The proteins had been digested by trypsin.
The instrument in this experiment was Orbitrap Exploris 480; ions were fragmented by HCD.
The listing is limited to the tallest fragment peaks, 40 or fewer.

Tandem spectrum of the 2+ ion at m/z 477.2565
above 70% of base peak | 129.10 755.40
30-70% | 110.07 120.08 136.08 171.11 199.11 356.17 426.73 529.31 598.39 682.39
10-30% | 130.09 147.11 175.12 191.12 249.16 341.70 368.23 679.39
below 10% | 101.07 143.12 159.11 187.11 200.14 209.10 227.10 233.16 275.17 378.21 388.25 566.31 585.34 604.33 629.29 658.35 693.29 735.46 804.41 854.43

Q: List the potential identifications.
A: TPPEPGSLR
Match probability: 0.99
Also possible: nothing close

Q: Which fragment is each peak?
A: {"a2": 171.11, "y1": 175.12, "b2": 199.11, "y7^2": 378.21, "y8^2": 426.73, "y5": 529.31, "y6": 658.35, "y7": 755.40}
Further peaks fit a co-eluting peptide: FAHPLLQK, 2+, precursor 477.28. Ions: y1 147.11, y2 275.17, b3 356.17, y3 388.25, b5 566.31, y5 598.39, b6 679.39